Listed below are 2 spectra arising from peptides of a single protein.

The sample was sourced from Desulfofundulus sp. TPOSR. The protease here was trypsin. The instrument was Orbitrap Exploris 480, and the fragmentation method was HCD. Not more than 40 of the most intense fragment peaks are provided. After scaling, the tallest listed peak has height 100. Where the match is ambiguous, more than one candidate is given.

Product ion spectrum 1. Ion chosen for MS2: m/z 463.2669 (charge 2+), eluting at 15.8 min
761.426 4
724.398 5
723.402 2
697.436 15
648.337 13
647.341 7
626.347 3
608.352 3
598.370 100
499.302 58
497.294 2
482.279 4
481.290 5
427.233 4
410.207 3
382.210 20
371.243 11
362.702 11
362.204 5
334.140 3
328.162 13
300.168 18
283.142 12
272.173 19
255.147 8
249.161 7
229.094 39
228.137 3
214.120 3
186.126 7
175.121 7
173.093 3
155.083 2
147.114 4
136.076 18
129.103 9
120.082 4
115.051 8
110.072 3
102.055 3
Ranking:
- GGNVVQVPR	0.99
Identified fragments: y5 at 598.370, y4 at 499.302, b3 at 229.094, y2 at 272.173, a4 at 300.168, y6 at 697.436, b4 at 328.162, y3 at 371.243, y2-NH3 at 255.147, b2 at 115.051, internal NV-CO at 186.126, y1 at 175.121, y4-H2O at 481.290, y4-NH3 at 482.279, b5 at 427.233, internal NV at 214.120, b5-NH3 at 410.207, internal VQ at 228.137

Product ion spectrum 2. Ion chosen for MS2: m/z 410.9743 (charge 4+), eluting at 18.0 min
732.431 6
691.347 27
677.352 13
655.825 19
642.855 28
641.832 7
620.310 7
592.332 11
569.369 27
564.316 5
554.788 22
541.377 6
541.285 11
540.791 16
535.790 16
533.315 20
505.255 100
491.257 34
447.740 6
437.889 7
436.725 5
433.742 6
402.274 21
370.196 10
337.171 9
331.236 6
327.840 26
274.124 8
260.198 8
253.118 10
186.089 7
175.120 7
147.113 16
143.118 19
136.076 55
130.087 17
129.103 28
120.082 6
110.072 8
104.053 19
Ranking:
- DREAFRPHVMAALK	0.99
Identified fragments: b8(2+) at 505.255, y1-H2O at 129.103, b12(2+) at 691.347, b9(2+) at 554.788, y4 at 402.274, y5 at 533.315, immonium M at 104.053, b11(2+) at 655.825, y1-NH3 at 130.087, y1 at 147.113, b9(3+) at 370.196, b8(3+) at 337.171, y2 at 260.198, immonium H at 110.072, internal MAA at 274.124, b10(2+) at 620.310, immonium F at 120.082, y3 at 331.236, b7(2+) at 436.725

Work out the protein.
DUF499 domain-containing protein (GFC01_12375, A0A6N7ISI3, Desulfofundulus thermobenzoicus).

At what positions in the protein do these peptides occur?
DREAFRPHVMAALK (311-324), GGNVVQVPR (869-877).

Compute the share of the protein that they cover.
23 of the 1104 residues, or 2%.